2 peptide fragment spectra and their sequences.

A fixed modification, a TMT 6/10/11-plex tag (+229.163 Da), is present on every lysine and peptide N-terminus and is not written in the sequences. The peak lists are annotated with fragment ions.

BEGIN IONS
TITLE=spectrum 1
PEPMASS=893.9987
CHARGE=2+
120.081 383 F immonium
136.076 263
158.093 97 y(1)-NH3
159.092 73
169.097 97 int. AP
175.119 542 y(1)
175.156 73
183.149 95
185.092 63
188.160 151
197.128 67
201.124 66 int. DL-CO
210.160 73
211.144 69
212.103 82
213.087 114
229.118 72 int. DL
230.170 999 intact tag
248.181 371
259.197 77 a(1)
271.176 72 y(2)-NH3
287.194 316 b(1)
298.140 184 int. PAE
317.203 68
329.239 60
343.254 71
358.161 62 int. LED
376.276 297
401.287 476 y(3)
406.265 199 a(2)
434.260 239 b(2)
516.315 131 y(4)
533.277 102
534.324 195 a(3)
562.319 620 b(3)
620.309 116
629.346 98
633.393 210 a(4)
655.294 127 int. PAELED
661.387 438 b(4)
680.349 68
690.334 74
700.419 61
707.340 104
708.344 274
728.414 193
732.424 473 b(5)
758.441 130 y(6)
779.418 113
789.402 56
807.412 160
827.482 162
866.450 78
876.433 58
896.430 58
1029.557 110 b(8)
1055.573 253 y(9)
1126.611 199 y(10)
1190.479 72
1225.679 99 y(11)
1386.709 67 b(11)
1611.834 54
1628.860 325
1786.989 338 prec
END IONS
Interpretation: GFQVAPAELEDLIR
Conf.: 0.99

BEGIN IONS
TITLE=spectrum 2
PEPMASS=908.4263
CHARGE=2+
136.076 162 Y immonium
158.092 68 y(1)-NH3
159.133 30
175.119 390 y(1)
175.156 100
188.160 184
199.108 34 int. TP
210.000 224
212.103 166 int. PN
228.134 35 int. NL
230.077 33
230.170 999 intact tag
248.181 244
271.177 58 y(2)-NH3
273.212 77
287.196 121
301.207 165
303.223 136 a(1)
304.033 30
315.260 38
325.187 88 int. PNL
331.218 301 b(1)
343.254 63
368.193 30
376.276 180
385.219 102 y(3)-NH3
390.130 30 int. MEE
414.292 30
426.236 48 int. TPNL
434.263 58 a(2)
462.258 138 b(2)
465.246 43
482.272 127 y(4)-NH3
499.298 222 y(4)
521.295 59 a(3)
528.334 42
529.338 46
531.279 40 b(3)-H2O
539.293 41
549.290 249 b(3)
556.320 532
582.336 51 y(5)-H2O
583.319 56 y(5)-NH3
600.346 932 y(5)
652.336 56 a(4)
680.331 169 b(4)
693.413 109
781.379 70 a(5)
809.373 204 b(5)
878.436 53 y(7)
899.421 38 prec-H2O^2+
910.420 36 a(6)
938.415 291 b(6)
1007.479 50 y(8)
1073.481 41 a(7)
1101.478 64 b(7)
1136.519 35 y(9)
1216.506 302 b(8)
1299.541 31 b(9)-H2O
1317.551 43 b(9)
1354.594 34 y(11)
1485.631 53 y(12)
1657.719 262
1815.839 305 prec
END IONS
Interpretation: TMSMEEYDTPNLR
Conf.: 0.99

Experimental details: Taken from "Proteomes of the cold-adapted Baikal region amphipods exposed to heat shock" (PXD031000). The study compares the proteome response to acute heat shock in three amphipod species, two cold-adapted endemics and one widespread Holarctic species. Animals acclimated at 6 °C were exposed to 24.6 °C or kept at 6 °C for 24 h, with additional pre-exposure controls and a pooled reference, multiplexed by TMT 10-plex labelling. Digestion protease: trypsin. Tandem mass spectra were obtained on Q Exactive. Processing: isotope clusters collapsed and converted to charge 1; other peaks left as measured.